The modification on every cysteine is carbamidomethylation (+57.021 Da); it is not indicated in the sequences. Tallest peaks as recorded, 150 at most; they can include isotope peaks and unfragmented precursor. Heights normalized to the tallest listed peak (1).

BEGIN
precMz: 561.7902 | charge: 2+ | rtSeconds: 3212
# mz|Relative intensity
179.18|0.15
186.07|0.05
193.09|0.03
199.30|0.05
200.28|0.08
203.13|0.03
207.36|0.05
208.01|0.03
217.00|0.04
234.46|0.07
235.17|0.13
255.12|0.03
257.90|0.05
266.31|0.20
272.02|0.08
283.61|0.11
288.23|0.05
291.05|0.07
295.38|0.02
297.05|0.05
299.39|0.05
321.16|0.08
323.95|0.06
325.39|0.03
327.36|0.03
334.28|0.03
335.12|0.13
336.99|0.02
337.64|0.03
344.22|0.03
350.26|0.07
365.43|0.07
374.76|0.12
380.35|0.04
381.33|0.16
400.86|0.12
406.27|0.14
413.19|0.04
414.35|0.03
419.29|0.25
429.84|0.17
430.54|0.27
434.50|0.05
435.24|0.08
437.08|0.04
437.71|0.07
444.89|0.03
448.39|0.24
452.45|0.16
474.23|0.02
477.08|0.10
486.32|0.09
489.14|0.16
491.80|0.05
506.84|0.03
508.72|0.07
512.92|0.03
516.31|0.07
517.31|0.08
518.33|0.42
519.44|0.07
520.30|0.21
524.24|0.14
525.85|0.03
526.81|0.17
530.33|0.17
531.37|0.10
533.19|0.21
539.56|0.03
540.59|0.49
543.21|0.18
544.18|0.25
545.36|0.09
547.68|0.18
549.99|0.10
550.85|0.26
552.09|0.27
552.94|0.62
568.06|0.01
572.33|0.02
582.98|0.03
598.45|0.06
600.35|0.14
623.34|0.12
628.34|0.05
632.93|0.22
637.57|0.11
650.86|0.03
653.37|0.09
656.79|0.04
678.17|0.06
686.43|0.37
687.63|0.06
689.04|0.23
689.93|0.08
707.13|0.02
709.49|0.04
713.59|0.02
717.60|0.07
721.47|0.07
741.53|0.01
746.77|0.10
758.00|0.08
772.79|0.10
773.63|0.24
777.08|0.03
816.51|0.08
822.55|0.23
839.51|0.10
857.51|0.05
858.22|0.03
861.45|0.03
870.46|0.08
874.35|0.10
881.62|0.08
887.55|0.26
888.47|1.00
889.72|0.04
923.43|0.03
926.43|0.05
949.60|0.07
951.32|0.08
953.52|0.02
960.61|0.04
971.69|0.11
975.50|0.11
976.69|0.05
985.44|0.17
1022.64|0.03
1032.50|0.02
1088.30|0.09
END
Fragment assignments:
- 266.31: y2
- 365.43: y3
- 452.45: y4
- 686.43: y6
- 773.63: y7
- 888.47: y8
- 975.50: y9
- 235.17: b2
- 350.26: b3
- 437.08: b4
- 600.35: b5
- 857.51: b8
- 870.46: y8-H2O
- 419.29: b4-H2O
- 653.37: b6-H2O
- 552.94: prec-H2O^2
- 976.69: y9 13C
Peptide: FSDSYASVIK(+6)
Probability correct: 99%
Could also be: none
Mods: a heavy SILAC label on K10
Theoretical neutral mass: 1121.5700 Da
Share of listed intensity explained: 26%
Bond coverage: 8 of 9
Protein: CTP synthase 1 (Ctps1, P70698)
Protein's organism: Mus musculus
Observed mass: 1121.566 Da
Stretches of unproven order: I9-K10

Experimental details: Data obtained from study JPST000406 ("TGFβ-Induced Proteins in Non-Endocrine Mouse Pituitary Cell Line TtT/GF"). The origin of the sample is Mus musculus. Recorded for this sample: strain: TtT/GF; material: cultured cells; silac mix: vehicle (light) and TGFβ (heavy); fraction: fraction 9. Digested with trypsin. The measurements were made on LTQ Orbitrap. Fragment masses are of low resolution, good to about 0.5 m/z.